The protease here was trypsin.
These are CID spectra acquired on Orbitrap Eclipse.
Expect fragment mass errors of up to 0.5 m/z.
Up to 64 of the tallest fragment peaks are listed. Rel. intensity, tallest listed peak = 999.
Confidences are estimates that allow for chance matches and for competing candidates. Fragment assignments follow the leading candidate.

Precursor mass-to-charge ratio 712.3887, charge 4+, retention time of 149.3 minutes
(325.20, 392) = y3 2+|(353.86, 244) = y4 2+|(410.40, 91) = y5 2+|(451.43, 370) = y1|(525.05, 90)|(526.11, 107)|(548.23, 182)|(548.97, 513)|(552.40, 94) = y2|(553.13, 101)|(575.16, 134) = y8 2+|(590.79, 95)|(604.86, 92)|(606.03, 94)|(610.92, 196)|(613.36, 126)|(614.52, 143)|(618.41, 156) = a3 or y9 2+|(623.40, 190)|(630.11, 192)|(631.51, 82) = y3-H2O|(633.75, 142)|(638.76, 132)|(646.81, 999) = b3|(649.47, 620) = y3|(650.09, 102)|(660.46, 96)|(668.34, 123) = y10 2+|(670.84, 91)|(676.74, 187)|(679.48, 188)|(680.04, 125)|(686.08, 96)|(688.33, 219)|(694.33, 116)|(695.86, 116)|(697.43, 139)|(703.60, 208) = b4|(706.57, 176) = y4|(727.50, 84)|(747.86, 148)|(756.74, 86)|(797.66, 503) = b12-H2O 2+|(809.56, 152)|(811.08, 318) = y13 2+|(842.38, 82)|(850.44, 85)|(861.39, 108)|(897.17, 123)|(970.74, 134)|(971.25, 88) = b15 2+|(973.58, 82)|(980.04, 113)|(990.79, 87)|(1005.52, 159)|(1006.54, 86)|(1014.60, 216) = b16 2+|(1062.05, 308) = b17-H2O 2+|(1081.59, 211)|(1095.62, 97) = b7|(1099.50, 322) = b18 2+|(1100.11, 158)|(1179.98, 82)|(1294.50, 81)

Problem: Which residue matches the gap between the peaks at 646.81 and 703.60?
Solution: A difference of 56.79 is observed; it matches glycine (G), residue mass 57.02.

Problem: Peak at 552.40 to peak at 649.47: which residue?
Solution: Taking the difference yields 97.07, in agreement with proline (P), residue mass 97.05.

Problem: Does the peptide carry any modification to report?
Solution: Yes, the peptide bears a TMTpro tag on the N-terminus and a TMTpro tag on K21.

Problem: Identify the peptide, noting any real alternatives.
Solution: [TMTpro]-LLDGMNFMAQSVSELSLGPTK[TMTpro]
Confidence: firm

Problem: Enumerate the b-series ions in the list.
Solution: b3, b4, b7, b15, b16 and b18.